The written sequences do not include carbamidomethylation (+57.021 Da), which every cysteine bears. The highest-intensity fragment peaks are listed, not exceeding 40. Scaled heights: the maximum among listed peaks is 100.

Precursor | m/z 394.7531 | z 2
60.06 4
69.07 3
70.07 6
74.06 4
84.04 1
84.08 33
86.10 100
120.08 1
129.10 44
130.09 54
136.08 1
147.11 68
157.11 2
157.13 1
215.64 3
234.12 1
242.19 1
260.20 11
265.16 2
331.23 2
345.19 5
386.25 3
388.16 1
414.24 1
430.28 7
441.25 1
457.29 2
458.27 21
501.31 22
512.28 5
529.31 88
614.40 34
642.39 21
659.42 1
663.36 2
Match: RSTIAIK (prob. 90%)
Modifications: none; Chemical formula: C34H65N11O10; Calculated mass: 787.4916 Da; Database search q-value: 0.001; Protein match: Phenylalanine--tRNA ligase beta subunit (pheT, P56145); Residues: 291-297; Organism: Helicobacter pylori; Observed mass: 787.492 Da; Order not fixed by the main ion series: R1-T3
Peaks accounted for:
74.06  immonium T
84.08  immonium K-NH3
86.10  immonium L/I
129.10  y1-H2O
130.09  y1-NH3
147.11  y1
242.19  y2-H2O
260.20  y2
265.16  b5++
331.23  y3
345.19  b3
430.28  a4
441.25  b4-NH3
458.27  b4
501.31  a5
512.28  b5-NH3
529.31  b5
614.40  a6
642.39  b6

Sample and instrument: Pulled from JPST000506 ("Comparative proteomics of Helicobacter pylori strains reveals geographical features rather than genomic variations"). The digesting enzyme was trypsin.